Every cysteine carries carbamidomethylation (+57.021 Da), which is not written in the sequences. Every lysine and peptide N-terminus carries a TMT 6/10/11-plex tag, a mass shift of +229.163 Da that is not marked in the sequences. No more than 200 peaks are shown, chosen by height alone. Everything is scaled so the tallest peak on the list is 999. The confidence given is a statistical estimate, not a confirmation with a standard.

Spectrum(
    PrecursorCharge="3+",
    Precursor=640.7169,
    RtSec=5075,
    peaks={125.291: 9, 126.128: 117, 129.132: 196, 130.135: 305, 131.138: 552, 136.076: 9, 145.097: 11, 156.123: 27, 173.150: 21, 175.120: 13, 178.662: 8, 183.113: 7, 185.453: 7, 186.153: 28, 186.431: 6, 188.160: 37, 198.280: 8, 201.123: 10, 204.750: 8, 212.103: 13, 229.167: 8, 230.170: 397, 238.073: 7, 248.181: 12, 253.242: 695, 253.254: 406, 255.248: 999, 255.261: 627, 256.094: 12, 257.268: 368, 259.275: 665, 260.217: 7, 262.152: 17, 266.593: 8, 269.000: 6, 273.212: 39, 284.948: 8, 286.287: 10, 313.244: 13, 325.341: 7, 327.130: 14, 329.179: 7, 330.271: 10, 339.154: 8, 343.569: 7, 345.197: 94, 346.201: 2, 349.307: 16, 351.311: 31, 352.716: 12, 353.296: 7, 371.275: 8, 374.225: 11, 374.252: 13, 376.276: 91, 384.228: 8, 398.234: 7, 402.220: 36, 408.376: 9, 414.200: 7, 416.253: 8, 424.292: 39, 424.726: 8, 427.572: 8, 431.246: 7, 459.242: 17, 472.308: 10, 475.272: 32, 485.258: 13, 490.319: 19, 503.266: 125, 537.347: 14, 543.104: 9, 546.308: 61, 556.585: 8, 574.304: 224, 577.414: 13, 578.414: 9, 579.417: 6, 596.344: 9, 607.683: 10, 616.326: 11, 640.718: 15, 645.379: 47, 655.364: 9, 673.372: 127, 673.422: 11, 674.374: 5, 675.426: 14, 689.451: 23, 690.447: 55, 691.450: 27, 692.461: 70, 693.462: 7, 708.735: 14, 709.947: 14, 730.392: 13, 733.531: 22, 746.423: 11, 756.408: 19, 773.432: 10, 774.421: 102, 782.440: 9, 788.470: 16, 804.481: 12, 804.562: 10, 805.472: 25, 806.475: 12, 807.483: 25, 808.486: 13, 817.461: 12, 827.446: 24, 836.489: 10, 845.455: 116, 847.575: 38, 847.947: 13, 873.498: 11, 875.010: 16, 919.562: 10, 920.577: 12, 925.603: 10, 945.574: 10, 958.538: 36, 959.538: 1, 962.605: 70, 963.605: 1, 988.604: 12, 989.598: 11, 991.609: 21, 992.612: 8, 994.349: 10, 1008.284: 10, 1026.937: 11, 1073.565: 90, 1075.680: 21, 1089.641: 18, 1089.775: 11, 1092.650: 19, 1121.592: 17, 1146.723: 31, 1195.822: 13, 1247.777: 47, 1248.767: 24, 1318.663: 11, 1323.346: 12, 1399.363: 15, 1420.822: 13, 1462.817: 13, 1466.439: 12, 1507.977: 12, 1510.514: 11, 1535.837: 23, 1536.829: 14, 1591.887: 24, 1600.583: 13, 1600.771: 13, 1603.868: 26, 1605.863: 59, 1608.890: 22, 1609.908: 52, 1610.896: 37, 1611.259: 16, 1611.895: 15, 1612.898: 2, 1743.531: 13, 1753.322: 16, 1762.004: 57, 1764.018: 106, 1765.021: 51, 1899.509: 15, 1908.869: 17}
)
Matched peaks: {"376.276": "y1", "733.531": "y2", "847.575": "y3", "424.292": "y3(2+)", "962.605": "y4", "1075.680": "y5", "1146.723": "y6", "1247.777": "y7", "788.470": "y11(2+)", "345.197": "b1", "402.220": "b2", "503.266": "b3", "574.304": "b4", "673.372": "b5", "774.421": "b6", "845.455": "b7", "958.538": "b8", "1073.565": "b9", "945.574": "y4-17", "485.258": "b3-18", "655.364": "b5-18", "756.408": "b6-18", "827.446": "b7-18", "374.225": "a2", "475.272": "a3", "546.308": "a4", "645.379": "a5", "746.423": "a6", "817.461": "a7", "640.718": "precursor(3+)", "329.179": "int. GTAV", "414.200": "int. AIDN", "230.170": "intact tag", "126.128": "reporter", "129.132": "reporter", "130.135": "reporter", "131.138": "reporter", "346.201": "b1 13C", "674.374": "b5 13C", "959.538": "b8 13C", "963.605": "y4 13C"}
Ranking:
* DGTAVTAIDNKK: 99%
Mods: only the fixed ones | Calculated monoisotopic mass: 1919.1296 Da | Share of listed intensity explained: 36% | Bonds covered: 11 of 11 | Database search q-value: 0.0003 | Source protein: Citrate synthase (MGAL_10B048303, A0A8B6C153) | Species: Mytilus galloprovincialis | Observed mass: 1919.129 Da

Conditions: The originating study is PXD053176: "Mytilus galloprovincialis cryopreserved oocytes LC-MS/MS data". The biological source of the sample is Mytilus galloprovincialis. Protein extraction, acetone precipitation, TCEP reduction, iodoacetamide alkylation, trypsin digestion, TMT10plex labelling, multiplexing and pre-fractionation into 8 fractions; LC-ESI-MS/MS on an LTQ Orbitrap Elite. Recorded for this sample: material: oocytes; multiplexed conditions: seawater control, DMSO 1.5 M, ethylene glycol 1.5 M, each cryoprotectant with flash freezing or monitored slow freezing; fraction: 4. Protease used: trypsin. Instrument for these spectra: LTQ Orbitrap Elite.